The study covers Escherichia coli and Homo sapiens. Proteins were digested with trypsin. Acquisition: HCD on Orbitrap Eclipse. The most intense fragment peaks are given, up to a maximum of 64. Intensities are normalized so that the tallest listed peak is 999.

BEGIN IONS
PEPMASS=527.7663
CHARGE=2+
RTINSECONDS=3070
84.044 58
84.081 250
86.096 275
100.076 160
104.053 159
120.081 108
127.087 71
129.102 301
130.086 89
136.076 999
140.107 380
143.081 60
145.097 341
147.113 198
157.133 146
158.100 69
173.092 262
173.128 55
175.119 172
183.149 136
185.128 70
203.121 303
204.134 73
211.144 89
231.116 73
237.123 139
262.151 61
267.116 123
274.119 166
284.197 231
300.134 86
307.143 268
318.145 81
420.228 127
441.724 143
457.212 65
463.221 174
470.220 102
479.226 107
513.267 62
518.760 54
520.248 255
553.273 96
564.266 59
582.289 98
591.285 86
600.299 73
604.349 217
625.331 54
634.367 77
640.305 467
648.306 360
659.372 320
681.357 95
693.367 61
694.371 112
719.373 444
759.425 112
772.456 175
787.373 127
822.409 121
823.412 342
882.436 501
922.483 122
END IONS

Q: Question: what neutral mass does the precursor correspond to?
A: Using (m/z − 1.00728) × 2, the mass is 1053.518 Da.

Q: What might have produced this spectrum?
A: ATYDK[+56.0262]LC[+57.0215]K
How sure: 90%
Could also be: none close

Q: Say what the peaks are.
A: [(147.113, "y1 +K"), (307.143, "y2 +C[+57.0215]"), (420.228, "y3 +L"), (604.349, "y4 +K[+56.0262]"), (719.373, "y5 +D"), (882.436, "y6 +Y"), (441.724, "y6^2"), (173.092, "b2 +AT"), (129.102, "y1-H2O"), (130.086, "y1-NH3"), (318.145, "b3-H2O"), (145.097, "a2"), (518.760, "precursor-H2O^2"), (463.221, "int(YDK[+56.0262])"), (564.266, "int(TYDK[+56.0262])"), (84.081, "imm. K-NH3"), (86.096, "imm. L/I"), (136.076, "imm. Y")]

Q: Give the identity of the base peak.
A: m/z 136.076 is assigned as imm. Y, that is, the immonium ion of tyrosine.

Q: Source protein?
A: Small ribosomal subunit protein eS25 (RPS25, P62851, Homo sapiens), residues 53 to 60.

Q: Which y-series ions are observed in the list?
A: y1, y2, y3, y4, y5 and y6.